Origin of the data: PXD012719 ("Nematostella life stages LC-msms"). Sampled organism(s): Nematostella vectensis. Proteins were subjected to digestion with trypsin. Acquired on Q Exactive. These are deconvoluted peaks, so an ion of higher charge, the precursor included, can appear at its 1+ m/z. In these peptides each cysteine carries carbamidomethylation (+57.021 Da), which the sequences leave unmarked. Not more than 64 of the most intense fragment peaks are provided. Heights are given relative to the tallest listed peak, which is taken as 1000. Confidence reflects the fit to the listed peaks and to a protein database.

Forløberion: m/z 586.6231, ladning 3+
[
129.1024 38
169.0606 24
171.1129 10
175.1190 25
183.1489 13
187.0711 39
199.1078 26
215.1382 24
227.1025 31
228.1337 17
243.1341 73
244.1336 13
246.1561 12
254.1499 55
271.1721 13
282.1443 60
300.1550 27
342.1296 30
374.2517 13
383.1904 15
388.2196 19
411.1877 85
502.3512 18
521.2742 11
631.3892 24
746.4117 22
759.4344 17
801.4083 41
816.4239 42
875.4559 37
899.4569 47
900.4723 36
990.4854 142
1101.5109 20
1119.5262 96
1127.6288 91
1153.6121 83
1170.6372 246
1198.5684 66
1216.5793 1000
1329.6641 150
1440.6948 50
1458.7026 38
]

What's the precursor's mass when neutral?
1756.847 Da, which is the difference m/z − 1.00728 multiplied by 3.

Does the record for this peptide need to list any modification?
The answer is no.

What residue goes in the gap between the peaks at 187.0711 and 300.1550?
The difference is 113.0839, which corresponds to leucine or isoleucine (L/I), residue mass 113.0841.

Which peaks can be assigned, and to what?
175.1190 (y(1)), 246.1561 (y(2)), 374.2517 (y(3)), 631.3892 (y(5)), 746.4117 (y(6)), 875.4559 (y(7)), 990.4854 (y(8)), 1119.5262 (y(9)), 1216.5793 (y(10)), 1329.6641 (y(11)), 1458.7026 (y(12)), 187.0711 (b(2)), 300.1550 (b(3)), 1101.5109 (y(9)-18), 1198.5684 (y(10)-18), 1440.6948 (y(12)-18), 169.0606 (b(2)-18), 282.1443 (b(3)-18), 411.1877 (b(4)-18), 171.1129 (int. GL), 199.1078 (int. PE-28), 215.1382 (int. LE-28), 227.1025 (int. PE), 243.1341 (int. LE), 342.1296 (int. PED)

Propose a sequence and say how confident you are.
* EGLELPEDEDEKKAR: confident

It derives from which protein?
Histidine kinase/HSP90-like ATPase domain-containing protein (NEMVEDRAFT_v1g178640, A7RJ66), residues 541 to 555; it is shared, with other genes numbering 1.

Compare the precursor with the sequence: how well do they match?
The expected m/z is 586.6233, making the error -0.3 ppm.

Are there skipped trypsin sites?
2, namely after K12 and K13.

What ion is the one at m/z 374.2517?
The identity of the m/z 374.2517 peak is y(3): the last 3 residues (KAR), charge 1+.